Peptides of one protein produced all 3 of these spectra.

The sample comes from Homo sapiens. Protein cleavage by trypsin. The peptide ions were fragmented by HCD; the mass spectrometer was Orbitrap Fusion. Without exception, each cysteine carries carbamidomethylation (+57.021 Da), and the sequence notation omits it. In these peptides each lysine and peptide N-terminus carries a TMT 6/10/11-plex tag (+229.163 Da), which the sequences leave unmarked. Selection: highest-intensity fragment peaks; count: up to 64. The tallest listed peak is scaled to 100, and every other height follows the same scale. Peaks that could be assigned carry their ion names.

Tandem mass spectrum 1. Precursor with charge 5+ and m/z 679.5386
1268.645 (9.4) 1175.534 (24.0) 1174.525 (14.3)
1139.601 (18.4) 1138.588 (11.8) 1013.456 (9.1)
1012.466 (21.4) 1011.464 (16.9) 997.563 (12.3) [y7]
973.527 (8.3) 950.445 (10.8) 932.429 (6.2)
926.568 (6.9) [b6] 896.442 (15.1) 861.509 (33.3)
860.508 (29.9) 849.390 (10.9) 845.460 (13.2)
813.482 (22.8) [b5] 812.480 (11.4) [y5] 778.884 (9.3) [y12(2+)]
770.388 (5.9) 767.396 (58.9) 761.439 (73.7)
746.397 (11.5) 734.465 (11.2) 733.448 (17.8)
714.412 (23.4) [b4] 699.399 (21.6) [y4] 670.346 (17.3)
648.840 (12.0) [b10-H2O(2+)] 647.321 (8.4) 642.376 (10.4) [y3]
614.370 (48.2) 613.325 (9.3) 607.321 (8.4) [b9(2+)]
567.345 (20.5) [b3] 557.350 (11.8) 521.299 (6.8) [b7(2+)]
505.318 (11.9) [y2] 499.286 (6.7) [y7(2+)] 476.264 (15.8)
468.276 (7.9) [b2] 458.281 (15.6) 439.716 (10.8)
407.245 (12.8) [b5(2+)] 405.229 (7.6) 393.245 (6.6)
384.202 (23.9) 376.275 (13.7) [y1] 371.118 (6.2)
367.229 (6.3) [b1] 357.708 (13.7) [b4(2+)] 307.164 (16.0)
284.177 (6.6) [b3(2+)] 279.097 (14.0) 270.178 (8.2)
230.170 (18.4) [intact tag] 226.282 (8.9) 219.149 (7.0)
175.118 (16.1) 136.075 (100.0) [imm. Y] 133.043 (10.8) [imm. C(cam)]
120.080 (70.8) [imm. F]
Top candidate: HTVFVLDDGTVYTCGCNDLGQLGHEK
Reliability: 99%
Other contenders: none

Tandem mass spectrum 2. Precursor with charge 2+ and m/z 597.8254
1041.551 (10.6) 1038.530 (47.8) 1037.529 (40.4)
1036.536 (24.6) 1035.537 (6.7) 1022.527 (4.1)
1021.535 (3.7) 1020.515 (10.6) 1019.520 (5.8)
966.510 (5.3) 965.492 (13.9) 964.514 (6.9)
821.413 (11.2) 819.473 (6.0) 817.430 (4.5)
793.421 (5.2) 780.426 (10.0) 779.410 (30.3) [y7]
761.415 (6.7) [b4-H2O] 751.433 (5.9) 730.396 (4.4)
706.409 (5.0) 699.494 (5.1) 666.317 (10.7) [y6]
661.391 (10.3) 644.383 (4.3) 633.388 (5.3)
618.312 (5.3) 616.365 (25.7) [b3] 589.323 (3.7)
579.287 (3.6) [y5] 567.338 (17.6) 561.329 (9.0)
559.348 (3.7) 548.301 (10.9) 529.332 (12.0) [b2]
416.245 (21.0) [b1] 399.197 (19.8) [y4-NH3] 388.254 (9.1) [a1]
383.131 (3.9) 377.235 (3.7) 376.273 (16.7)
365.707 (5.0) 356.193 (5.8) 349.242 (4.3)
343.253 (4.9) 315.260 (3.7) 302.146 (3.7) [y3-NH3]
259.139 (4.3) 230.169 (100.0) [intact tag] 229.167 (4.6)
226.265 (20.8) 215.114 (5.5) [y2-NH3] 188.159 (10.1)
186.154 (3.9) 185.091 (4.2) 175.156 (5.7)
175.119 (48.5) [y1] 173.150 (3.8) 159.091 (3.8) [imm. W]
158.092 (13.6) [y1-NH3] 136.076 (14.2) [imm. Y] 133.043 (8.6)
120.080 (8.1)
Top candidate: WLSYPSGR
Reliability: 95%
Other contenders: none

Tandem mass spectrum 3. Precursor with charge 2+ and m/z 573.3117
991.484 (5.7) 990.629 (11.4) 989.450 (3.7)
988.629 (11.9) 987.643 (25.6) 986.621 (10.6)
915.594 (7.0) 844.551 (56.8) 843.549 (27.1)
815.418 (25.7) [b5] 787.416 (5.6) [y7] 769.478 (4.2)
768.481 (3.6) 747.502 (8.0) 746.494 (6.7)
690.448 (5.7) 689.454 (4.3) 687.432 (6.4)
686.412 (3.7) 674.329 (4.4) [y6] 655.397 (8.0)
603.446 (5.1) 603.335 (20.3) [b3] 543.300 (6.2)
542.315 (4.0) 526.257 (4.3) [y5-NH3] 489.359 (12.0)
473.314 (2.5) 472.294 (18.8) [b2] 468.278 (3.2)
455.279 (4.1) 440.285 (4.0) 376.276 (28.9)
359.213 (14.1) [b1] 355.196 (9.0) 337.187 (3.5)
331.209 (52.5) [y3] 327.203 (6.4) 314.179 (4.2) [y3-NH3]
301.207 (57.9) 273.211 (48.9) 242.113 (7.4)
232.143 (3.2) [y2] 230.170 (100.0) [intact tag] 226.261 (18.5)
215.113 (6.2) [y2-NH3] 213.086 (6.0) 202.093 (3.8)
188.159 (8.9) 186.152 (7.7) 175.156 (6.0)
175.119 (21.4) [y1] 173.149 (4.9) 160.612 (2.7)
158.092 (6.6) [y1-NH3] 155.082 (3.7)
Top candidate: ELMPDVGR
Reliability: 99%
Other contenders: none

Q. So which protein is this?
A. Probable E3 ubiquitin-protein ligase HERC4 (HERC4, Q5GLZ8).

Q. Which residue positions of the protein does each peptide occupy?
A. HTVFVLDDGTVYTCGCNDLGQLGHEK (45-70), WLSYPSGR (410-417), ELMPDVGR (836-843).

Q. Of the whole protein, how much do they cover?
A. The peptides cover 42 of the 1057 residues, i.e. 4%.